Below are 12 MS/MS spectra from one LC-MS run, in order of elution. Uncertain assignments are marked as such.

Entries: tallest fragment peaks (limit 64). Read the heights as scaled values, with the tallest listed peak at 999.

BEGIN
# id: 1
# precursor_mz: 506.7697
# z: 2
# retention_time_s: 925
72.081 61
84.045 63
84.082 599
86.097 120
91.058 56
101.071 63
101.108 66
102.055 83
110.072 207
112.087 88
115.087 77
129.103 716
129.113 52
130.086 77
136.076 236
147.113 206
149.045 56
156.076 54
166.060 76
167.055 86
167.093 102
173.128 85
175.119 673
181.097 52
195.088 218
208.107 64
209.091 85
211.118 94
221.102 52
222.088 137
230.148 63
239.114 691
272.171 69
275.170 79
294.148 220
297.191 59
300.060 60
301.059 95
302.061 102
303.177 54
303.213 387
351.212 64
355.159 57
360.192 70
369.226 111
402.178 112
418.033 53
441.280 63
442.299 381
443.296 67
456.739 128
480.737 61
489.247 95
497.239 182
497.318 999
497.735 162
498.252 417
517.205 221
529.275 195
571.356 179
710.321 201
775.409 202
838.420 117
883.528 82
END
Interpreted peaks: 175.119 (y1+); 303.213 (y2+); 710.321 (b5+); 838.420 (b6+); 498.252 (precursor-NH3++); 84.045 (imm. E-H2O); 84.082 (imm. K-NH3); 101.108 (imm. K); 102.055 (imm. E); 112.087 (imm. R-NH3); 129.113 (imm. R); 136.076 (imm. Y)
Rank 1: YNRFEKR 0.70
Further peaks fit a co-eluting peptide: THYDPPRK, charge 2, m/z 507.26; its peaks: 147.113 (y1+); 239.114 (b2+); 402.178 (b3+); 497.318 (y4+); 517.205 (b4+); 775.409 (y6+)

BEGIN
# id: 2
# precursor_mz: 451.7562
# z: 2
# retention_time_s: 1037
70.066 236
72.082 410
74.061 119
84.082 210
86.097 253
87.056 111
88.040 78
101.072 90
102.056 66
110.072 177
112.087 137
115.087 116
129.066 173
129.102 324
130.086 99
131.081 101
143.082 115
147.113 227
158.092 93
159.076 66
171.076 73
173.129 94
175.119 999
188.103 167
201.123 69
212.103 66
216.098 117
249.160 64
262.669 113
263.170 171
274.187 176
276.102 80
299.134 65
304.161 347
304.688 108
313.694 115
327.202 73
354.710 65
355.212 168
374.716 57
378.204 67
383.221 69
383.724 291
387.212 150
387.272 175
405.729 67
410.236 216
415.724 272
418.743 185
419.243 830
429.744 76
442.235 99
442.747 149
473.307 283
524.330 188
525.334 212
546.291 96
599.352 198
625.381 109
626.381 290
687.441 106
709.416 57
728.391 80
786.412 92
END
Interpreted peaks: 175.119 (y1+); 304.161 (y2+); 546.291 (y4+); 201.123 (b2+); 599.352 (b5+); 728.391 (b6+); 158.092 (y1-NH3+); 786.412 (y6-NH3+); 173.129 (a2+); 442.747 (precursor-H2O++); 72.082 (imm. V); 74.061 (imm. T); 86.097 (imm. L/I); 102.056 (imm. E); 112.087 (imm. R-NH3)
Rank 1: VTRIEER 0.55

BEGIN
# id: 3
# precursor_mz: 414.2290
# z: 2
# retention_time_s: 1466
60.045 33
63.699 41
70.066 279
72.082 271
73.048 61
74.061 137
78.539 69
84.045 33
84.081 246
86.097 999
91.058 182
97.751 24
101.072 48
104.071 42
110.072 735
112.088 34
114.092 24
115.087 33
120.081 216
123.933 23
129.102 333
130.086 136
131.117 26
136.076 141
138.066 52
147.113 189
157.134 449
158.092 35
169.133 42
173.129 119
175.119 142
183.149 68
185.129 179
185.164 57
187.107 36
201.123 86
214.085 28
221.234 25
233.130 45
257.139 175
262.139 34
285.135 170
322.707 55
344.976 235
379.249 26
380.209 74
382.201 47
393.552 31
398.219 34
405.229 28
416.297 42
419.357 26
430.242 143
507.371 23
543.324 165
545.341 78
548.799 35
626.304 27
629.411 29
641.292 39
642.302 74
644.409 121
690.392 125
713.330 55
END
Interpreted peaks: 175.119 (y1+); 430.242 (y4+); 543.324 (y5+); 690.392 (y6+); 285.135 (b2+); 398.219 (b3+); 158.092 (y1-NH3+); 380.209 (b3-H2O+); 257.139 (a2+); 405.229 (precursor-H2O++); 60.045 (imm. S); 70.066 (imm. P); 86.097 (imm. L/I); 110.072 (imm. H); 112.088 (imm. R-NH3); 120.081 (imm. F)
Rank 1: HFLPASR 0.95
PTMs: none
Formula: C38H58N12O9
Error: -1.8 ppm
Intensity explained: 45%
Protein match: Kinesin-like protein KIF22 (KIF22, Q14807)

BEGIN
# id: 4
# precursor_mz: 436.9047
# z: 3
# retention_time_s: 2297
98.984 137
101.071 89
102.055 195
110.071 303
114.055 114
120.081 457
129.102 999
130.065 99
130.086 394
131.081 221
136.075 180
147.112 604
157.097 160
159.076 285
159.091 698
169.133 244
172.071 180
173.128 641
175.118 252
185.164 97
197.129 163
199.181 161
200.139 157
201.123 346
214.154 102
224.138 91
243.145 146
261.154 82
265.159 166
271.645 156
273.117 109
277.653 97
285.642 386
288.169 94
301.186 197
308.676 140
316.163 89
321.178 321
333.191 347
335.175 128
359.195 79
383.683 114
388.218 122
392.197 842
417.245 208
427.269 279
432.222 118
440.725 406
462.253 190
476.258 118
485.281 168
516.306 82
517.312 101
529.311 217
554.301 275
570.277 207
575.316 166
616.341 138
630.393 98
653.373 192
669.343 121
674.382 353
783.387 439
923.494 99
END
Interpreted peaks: 175.118 (y1+); 417.245 (y3+); 554.301 (y4+); 277.653 (y4++); 653.373 (y5+); 923.494 (y8+); 462.253 (y8++); 159.076 (b2+); 273.117 (b3+); 131.081 (a2+); 102.055 (imm. E); 110.071 (imm. H)
Rank 1: TGNLGNVVHIER 0.90
PTMs: none
Formula: C55H93N19O18
Error: -1.8 ppm
Intensity explained: 16%
Protein match: Ribosomal protein eL22-like (RPL22L1, Q6P5R6)
Further peaks fit a co-eluting peptide: HRFEVNPVWK, charge 3, m/z 437.90; its peaks: 147.112 (y1+); 333.191 (y2+); 529.311 (y4+); 570.277 (b4+); 669.343 (b5+); 783.387 (b6+)

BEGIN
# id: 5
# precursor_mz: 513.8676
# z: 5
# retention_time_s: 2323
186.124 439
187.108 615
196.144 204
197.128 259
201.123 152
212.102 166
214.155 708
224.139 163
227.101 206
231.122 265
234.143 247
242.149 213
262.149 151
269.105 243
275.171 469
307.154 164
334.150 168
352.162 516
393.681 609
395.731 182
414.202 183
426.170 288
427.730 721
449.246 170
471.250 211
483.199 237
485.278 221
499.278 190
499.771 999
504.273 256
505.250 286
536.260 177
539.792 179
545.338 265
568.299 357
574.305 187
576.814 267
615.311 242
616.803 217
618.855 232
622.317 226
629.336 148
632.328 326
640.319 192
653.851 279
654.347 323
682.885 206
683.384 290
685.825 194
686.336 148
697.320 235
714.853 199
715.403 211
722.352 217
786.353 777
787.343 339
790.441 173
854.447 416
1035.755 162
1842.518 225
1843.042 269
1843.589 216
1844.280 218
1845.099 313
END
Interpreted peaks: 854.447 (y7+); 427.730 (y7++); 574.305 (y15+++); 352.162 (b3+); 483.199 (b4+); 536.260 (b9++); 685.825 (b12++); 395.731 (y7-CH4SO++); 334.150 (b3-H2O+); 414.202 (b7-H2O++); 187.108 (a2+)
Rank 1: DVHMPKHPELADKNVPNLHVM[Oxidation]K 0.90
PTMs: oxidation on M21
Formula: C112H181N33O32S2
Error: +0.9 ppm
Intensity explained: 20%

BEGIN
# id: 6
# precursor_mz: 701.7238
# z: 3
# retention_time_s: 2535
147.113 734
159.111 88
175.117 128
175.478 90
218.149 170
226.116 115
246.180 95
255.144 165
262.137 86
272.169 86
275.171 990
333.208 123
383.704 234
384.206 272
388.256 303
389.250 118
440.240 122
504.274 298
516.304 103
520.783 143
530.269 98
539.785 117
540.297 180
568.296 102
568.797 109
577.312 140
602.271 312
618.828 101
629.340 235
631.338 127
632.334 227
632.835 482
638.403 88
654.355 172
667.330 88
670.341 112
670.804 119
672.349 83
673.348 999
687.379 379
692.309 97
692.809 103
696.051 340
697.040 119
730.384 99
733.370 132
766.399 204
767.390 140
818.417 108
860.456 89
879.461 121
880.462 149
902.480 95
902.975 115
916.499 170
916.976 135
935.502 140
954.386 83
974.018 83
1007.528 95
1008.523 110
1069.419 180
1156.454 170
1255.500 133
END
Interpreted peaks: 175.117 (y1+); 272.169 (y2+); 638.403 (y6+); 687.379 (y13++); 860.456 (y17++); 974.018 (y19++); 730.384 (b7+); 520.783 (b10++); 733.370 (b14++); 818.417 (b16++); 916.499 (b18++); 255.144 (y2-NH3+); 696.051 (precursor-NH3+++)
Rank 1: RVQGAAFPGRQPAELGPVPR 0.90
PTMs: none
Formula: C93H151N31O25
Error: -0.1 ppm
Intensity explained: 17%
Protein match: PIDD1 alternative open reading frame protein (PIDD1, C0HMD6)

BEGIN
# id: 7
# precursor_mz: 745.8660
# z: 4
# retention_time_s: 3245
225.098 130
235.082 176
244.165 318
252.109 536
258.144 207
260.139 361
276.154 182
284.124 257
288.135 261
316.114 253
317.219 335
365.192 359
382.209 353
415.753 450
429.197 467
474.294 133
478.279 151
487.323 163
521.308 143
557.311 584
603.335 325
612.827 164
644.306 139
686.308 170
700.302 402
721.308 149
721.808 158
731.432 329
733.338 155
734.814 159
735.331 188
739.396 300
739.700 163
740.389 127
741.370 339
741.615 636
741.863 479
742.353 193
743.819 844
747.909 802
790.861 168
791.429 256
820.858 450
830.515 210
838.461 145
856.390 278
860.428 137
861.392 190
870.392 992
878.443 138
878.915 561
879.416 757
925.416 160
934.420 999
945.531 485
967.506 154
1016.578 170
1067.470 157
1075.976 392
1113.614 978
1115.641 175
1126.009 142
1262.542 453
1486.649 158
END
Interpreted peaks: 276.154 (y2+); 474.294 (y4+); 603.335 (y5+); 731.432 (y6+); 415.753 (y7++); 945.531 (y8+); 1113.614 (y10+); 557.311 (y10++); 747.909 (y14++); 791.429 (y15++); 288.135 (b2+); 1262.542 (b10+); 700.302 (b11++); 1486.649 (b12+); 743.819 (b12++); 820.858 (b14++); 870.392 (b15++); 934.420 (b16++); 1075.976 (b19++); 258.144 (y2-H2O+); 612.827 (y11-NH3++); 739.396 (y14-NH3++); 734.814 (b12-H2O++); 861.392 (b15-H2O++); 925.416 (b16-H2O++); 1067.470 (b19-NH3++); 260.139 (a2+); 741.370 (precursor-H2O++++); 741.615 (precursor-NH3++++); 225.098 (internal-HS); 284.124 (internal-PAD); 382.209 (internal-PGVQ); 741.863 (precursor-NH3++++ isotope)
Rank 1: TWDWRETGTEHSPGVQPADVKEVVEK 0.99
PTMs: none
Formula: C131H198N36O44
Error: -0.5 ppm
Intensity explained: 64%
Protein match: Mth938 domain-containing protein (AAMDC, Q9H7C9)

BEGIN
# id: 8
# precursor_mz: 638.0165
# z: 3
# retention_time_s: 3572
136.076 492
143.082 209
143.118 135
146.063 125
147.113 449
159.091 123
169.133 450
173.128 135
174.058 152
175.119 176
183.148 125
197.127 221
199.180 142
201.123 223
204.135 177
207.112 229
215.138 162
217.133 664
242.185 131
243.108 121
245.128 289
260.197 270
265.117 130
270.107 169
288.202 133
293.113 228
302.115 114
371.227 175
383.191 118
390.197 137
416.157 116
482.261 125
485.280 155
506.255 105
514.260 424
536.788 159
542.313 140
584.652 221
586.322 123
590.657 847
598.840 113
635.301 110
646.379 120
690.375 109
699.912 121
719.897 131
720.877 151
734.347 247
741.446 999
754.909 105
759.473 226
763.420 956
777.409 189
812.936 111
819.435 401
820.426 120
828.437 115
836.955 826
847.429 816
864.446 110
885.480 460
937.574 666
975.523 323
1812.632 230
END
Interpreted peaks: 147.113 (y1+); 390.197 (y3+); 598.840 (y9++); 719.897 (y11++); 763.420 (y12++); 836.955 (y13++); 885.480 (y14++); 590.657 (y14+++); 143.082 (b2+); 754.909 (y12-NH3++); 828.437 (y13-NH3++); 136.076 (imm. Y)
Rank 1: AAPFSLEYRVFLKNEK 0.90
PTMs: none
Formula: C90H138N22O24
Error: +1.2 ppm
Intensity explained: 29%
Protein match: Inorganic pyrophosphatase (PPA1, Q15181)
Further peaks fit a co-eluting peptide: RIEDYGLKPVPGDLVLK, charge 3, m/z 638.04; its peaks: 260.197 (y2+); 514.260 (b4+); 734.347 (b6+); 741.446 (y7+); 847.429 (b7+); 937.574 (y9+); 975.523 (b8+)

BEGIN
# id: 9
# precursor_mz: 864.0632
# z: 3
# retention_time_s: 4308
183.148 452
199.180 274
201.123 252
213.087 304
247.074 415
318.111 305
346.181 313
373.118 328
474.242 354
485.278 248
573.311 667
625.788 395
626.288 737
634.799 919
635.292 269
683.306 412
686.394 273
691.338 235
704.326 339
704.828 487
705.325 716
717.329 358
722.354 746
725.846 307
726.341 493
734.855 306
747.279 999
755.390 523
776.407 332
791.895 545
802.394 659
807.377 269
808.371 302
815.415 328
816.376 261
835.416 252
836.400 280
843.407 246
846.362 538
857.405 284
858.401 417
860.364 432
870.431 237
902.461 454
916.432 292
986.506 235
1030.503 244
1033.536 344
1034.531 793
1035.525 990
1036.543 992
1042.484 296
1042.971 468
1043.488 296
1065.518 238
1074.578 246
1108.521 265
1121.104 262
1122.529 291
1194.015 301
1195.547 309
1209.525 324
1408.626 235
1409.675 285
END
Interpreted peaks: 747.279 (y6+); 860.364 (y7+); 1209.525 (y10+); 755.390 (b6+); 634.799 (b10++); 691.338 (b11++); 734.855 (b12++); 816.376 (b13++); 1035.525 (b17++); 835.416 (b7-NH3+); 625.788 (b10-H2O++); 626.288 (b10-NH3++); 725.846 (b12-H2O++); 726.341 (b12-NH3++); 807.377 (b13-H2O++); 857.405 (b14-NH3++); 858.401 (precursor-NH3+++)
Rank 1: QGLYRHPWDDISYVLPEHM[Oxidation]SM 0.70; QGLYRHPWDDISYVLPEHMSM[Oxidation] 0.20
Localization is not certain.
Protein match: ATP-citrate synthase (ACLY, P53396)

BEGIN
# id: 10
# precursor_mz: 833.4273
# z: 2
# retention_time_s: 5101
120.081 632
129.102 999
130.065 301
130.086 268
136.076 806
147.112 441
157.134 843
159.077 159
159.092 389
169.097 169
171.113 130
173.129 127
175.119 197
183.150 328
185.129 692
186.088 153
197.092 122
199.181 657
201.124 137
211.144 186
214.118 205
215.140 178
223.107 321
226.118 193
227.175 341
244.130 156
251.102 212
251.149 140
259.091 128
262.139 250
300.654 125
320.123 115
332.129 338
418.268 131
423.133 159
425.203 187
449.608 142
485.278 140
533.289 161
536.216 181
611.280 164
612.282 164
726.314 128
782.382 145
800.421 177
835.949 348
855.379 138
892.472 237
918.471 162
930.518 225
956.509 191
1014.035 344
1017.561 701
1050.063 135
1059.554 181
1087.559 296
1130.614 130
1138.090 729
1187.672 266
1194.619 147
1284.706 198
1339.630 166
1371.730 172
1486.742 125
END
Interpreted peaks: 147.112 (y1+); 418.268 (y4+); 533.289 (y5+); 930.518 (y9+); 1017.561 (y10+); 1187.672 (y12+); 332.129 (b3+); 536.216 (b5+); 129.102 (y1-H2O+); 130.086 (y1-NH3+); 201.124 (y2-NH3+); 320.123 (internal-DFG); 423.133 (internal-CDFG); 120.081 (imm. F)
Rank 1: LCDFGISGQLVDSIAK 0.99
PTMs: none
Formula: C73H120N18O24S
Error: -2.6 ppm
Intensity explained: 28%
Protein match: Dual specificity mitogen-activated protein kinase kinase 4 (MAP2K4, P45985)

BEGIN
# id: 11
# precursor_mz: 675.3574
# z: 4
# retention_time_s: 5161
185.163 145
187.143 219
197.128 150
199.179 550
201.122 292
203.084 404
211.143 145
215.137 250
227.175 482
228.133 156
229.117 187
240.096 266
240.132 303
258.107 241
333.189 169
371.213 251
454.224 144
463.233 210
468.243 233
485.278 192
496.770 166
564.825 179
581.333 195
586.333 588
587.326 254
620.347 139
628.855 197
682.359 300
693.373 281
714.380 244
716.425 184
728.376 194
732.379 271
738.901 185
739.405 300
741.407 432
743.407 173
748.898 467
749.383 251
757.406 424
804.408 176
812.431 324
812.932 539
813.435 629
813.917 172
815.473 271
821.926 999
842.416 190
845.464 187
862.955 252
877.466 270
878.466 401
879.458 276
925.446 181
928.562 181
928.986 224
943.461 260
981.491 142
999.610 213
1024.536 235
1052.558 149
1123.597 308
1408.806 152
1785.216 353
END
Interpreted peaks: 333.189 (y2+); 716.425 (y5+); 815.473 (y6+); 928.562 (y7+); 999.610 (y8+); 564.825 (y9++); 628.855 (y10++); 693.373 (y11++); 757.406 (y12++); 821.926 (y13++); 878.466 (y14++); 928.986 (y15++); 728.376 (b6+); 842.416 (b7+); 943.461 (b8+); 620.347 (y10-NH3++); 748.898 (y12-NH3++); 812.932 (y13-H2O++); 240.132 (b2-H2O+); 468.243 (b4-H2O+); 581.333 (b5-H2O+); 925.446 (b8-H2O+); 463.233 (b8-H2O++); 813.435 (y13-H2O++ isotope)
Rank 1: EKIDLENTLEQEQEALVNRLWK 0.99
PTMs: none
Formula: C118H192N32O40
Error: +1.2 ppm
Intensity explained: 42%
Protein match: Coiled-coil domain-containing protein 6 (CCDC6, Q16204)

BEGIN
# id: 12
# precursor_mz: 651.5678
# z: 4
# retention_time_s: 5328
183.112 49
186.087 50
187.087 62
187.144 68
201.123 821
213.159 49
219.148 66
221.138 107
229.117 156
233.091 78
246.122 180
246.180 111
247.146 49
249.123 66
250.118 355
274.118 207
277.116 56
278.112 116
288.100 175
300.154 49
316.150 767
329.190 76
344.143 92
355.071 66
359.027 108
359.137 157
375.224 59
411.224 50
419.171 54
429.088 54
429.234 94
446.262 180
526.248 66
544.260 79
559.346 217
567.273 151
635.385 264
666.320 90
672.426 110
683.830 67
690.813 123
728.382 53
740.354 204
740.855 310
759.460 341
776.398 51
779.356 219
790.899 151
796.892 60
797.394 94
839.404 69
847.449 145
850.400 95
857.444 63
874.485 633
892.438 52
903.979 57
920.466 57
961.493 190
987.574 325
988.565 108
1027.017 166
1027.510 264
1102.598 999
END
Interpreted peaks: 779.356 (y6+); 892.438 (y7+); 683.830 (y11++); 790.899 (y13++); 847.449 (y14++); 903.979 (y15++); 1027.017 (y17++); 278.112 (b2+); 961.493 (b16++); 250.118 (a2+); 1027.510 (y17++ isotope)
Rank 1: NYSWMDIITICKDKLPNYEEK 0.90
PTMs: none
Formula: C117H179N27O36S2
Error: -1.0 ppm
Intensity explained: 17%
Protein match: Acireductone dioxygenase (ADI1, Q9BV57)
Further peaks fit a co-eluting peptide: SLDLDSIIAEVK, charge 2, m/z 651.86; its peaks: 201.123 (b2+); 246.180 (y2+); 316.150 (b3+); 375.224 (y3+); 429.234 (b4+); 446.262 (y4+); 544.260 (b5+); 559.346 (y5+); 672.426 (y6+); 759.460 (y7+); 874.485 (y8+); 987.574 (y9+); 1102.598 (y10+)

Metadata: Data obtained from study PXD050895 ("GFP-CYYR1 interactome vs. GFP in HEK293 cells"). Species sampled: Homo sapiens. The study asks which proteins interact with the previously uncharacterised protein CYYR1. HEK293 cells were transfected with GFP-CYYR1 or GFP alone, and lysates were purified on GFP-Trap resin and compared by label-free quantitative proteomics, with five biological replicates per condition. Experimental condition: strain: HEK293; material: cell lysate; extract: GFP-Trap affinity pull-down. Peptides were produced with trypsin as the protease. Recorded with HCD fragmentation (instrument: Q Exactive HF-X).